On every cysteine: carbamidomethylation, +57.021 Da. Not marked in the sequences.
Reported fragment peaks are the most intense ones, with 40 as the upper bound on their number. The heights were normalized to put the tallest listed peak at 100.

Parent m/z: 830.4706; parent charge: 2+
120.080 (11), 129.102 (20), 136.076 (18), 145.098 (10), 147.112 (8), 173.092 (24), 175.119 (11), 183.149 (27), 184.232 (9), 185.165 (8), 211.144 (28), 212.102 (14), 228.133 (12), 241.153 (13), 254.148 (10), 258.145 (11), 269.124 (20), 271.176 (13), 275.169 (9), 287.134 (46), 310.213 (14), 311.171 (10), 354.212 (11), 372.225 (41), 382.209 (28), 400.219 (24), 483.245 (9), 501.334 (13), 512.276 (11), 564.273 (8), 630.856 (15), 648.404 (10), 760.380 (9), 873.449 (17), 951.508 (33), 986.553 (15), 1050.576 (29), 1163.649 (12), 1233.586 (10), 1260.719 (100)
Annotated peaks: y1 at 147.112, y2 at 275.169, y4 at 501.334, y5 at 648.404, y8 at 951.508, y9 at 1050.576, y10 at 1163.649, y11 at 1260.719, y11²⁺ at 630.856, b2 at 173.092, b4 at 287.134, b5 at 400.219, y1-H2O at 129.102, y2-NH3 at 258.145, b3-H2O at 212.102, b4-H2O at 269.124, b5-H2O at 382.209, a2 at 145.098, a5 at 372.225, internal-LP-CO at 183.149, internal-LP at 211.144, internal-GGL at 228.133, internal-PLV at 310.213, immonium F at 120.080
Assignment: TAGGLPLVSDTFLLQK
How sure: confident
PTMs: none | Precursor mass error: +1.4 ppm | Bond coverage: 10 of 15 | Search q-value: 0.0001 | Order not fixed by the main ion series: T1-A2, S9-T11

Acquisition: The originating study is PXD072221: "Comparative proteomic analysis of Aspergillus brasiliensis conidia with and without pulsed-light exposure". The sample was taken from Aspergillus brasiliensis CBS 101740. The sample: strain: CBS 101740; material: conidia; treatment: untreated control; dose: 0 J/cm2. Enzyme: trypsin. The instrument used was Q Exactive HF.